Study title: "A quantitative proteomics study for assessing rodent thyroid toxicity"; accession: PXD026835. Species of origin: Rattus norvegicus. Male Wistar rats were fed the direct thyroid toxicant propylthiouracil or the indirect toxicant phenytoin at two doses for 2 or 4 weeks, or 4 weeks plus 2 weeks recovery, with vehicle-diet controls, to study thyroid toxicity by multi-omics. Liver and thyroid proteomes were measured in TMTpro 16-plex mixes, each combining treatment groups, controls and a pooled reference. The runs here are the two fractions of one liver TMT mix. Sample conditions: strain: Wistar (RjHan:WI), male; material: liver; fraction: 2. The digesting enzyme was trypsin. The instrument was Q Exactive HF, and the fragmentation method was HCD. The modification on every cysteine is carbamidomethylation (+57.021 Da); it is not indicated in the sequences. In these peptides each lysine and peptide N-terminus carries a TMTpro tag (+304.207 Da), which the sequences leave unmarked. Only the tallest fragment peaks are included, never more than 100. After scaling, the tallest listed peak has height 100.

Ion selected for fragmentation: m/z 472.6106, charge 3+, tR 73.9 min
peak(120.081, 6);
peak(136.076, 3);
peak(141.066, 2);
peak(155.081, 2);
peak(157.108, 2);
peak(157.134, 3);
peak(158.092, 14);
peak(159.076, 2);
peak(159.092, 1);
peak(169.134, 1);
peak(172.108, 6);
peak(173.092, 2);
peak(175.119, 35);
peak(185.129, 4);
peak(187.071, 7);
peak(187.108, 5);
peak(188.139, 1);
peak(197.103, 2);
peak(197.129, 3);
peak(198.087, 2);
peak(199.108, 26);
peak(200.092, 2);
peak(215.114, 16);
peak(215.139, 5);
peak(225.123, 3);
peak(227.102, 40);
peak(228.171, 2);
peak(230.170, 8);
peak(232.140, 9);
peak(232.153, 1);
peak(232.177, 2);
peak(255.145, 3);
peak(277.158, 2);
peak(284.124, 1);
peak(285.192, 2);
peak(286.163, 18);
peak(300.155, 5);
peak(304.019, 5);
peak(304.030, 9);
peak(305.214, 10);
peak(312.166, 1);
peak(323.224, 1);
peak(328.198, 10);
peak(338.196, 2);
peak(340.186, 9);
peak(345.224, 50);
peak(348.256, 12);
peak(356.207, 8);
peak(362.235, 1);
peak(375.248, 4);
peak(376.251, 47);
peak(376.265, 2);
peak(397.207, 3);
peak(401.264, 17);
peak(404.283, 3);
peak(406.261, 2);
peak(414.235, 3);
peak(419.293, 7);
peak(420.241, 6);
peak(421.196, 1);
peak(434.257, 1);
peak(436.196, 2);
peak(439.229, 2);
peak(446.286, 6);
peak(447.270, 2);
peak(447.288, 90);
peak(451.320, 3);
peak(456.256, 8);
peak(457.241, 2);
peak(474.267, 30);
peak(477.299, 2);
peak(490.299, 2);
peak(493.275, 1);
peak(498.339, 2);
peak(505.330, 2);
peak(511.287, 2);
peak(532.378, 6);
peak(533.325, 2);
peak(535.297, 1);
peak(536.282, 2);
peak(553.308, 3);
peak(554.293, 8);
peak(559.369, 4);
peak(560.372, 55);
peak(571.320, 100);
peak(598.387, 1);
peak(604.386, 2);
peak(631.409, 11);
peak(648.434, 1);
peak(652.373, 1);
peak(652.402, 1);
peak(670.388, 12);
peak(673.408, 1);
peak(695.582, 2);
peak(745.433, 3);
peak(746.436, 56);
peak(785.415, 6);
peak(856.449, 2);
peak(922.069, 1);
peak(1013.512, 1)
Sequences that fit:
  AALADVPELGR, 0.99
PTMs: only the fixed ones
Formula: C56[13C]7H107N15[15N]2O19
Calculated monoisotopic mass: 1414.8105 Da
Source protein: 1,4-alpha-glucan branching enzyme (Gbe1, A0A0G2JTB2)
Order taken from the database: none
Annotation: 175.119: y1, 232.140: y2, 345.224: y3, 474.267: y4, 571.320: y5, 286.163: y5++, 670.388: y6, 785.415: y7, 856.449: y8, 376.251: b1, 447.288: b2, 560.372: b3, 631.409: b4, 746.436: b5, 157.108: y1-H2O, 158.092: y1-NH3, 215.114: y2-NH3, 328.198: y3-NH3, 456.256: y4-H2O, 457.241: y4-NH3, 553.308: y5-H2O, 554.293: y5-NH3, 277.158: y5-H2O++, 652.373: y6-H2O, 348.256: a1, 419.293: a2, 532.378: a3, 157.134: int(AL-CO), 159.076: int(AD-CO), 169.134: int(VP-CO), 185.129: int(AL), 187.071: int(AD), 197.129: int(VP), 199.108: int(PE-CO), 227.102: int(PE), 300.155: int(LAD), 340.186: int(PEL), 397.207: int(PELG), 305.214: tag ion